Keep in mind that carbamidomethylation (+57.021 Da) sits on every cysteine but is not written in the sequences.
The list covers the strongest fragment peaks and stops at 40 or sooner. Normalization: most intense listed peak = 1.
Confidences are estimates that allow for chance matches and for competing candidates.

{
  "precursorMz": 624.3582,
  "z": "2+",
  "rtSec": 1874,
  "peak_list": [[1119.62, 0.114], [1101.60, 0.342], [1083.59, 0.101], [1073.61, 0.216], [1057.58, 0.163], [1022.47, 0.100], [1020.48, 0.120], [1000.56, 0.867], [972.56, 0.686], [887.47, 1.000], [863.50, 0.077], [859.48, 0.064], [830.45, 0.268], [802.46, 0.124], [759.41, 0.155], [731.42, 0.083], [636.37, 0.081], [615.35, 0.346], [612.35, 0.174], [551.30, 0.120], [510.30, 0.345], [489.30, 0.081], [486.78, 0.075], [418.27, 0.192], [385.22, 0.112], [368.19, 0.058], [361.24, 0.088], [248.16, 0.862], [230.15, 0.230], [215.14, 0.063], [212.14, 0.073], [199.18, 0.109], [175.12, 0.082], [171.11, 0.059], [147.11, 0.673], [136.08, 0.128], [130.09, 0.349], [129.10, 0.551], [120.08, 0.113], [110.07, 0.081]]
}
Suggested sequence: LDRVQFAGLTK (prob. 99%)
Mods: none
Precursor error: -1.2 ppm
Backbone bonds with an ion: 8 of 10
Neutral mass: 1246.702 Da
Order not fixed by the main ion series: L1-D2, V4-Q5
Ion assignments:
887.47 → b8
1000.56 → b9
248.16 → y2
972.56 → a9
147.11 → y1
129.10 → y1-H2O
130.09 → y1-NH3
615.35 → p-H2O++
510.30 → y9++
1101.60 → b10
830.45 → b7
230.15 → y2-H2O
1073.61 → a10
418.27 → y4
612.35 → b5
759.41 → b6
802.46 → a7
551.30 → b10++
120.08 → immonium F
385.22 → b3
1083.59 → b10-H2O
361.24 → y3
731.42 → a6
489.30 → y5
636.37 → y6
863.50 → y8
859.48 → a8
215.14 → int(LT)
171.11 → int(GL)
368.19 → b3-NH3

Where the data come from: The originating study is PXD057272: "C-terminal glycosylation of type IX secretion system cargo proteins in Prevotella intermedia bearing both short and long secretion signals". The sample comes from Prevotella intermedia ATCC 25611 = DSM 20706. Conditions of this sample: strain: ATCC 25611; medium: brain-heart infusion and tryptic soy broth with hemin, vitamin K and cysteine; time: 24 h growth. Protease for the digest: trypsin. The peptides were measured on Orbitrap Fusion Lumos.